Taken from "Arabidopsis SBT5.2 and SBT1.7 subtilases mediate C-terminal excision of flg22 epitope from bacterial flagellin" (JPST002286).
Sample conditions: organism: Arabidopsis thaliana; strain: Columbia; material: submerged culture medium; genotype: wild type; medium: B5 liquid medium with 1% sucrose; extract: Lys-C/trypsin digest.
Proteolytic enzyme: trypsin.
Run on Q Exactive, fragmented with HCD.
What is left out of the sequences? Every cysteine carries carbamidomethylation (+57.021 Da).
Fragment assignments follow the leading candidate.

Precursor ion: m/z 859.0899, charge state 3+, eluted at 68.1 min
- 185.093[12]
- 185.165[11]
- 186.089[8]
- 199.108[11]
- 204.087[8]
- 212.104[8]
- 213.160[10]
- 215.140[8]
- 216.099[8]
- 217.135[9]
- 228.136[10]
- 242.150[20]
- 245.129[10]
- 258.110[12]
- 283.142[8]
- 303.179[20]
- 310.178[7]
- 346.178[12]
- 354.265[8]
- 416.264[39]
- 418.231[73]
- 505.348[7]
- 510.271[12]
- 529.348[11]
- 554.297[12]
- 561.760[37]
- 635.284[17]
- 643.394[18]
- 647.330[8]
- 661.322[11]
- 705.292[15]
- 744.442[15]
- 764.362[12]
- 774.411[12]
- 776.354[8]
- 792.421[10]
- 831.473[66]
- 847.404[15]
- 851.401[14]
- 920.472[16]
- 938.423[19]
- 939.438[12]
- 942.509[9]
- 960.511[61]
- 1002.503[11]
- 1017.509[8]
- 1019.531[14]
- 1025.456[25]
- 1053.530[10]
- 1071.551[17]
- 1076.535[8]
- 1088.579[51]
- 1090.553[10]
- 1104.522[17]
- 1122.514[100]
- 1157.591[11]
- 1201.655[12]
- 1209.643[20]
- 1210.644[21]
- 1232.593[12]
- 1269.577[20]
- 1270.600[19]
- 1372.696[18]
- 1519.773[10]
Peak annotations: 418.231 y4 | 764.362 y7 +SCV | 851.401 y8 +S | 938.423 y9 +S | 1025.456 y10 +S | 1122.514 y11 +P | 561.760 y11++ | 1269.577 y12 +F | 635.284 y12++ | 213.160 b2 +VL | 792.421 b7 | 920.472 b8 +Q | 1019.531 b9 +V | 310.178 b3-H2O | 661.322 b6-H2O | 774.411 b7-H2O | 1002.503 b9-NH3 | 1088.579 b10-H2O | 185.165 a2 | 185.093 internal PS | 215.140 internal TI | 217.135 internal FP-CO | 228.136 internal QV | 242.150 internal IQ | 245.129 internal FP
Possible identities:
1. VLDSYTIQVSSLFPSSSSCVPSSK | 0.90
Modified residues: only the fixed ones; Formula: C112H179N27O40S; Theoretical neutral mass: 2574.2523 Da; Error: -1.7 ppm; Share of listed intensity explained: 47%; Measured neutral mass: 2574.248 Da; Order not fixed by the main ion series: V1-L2, D3-I7, S10-L12, S18-V20, P21-K24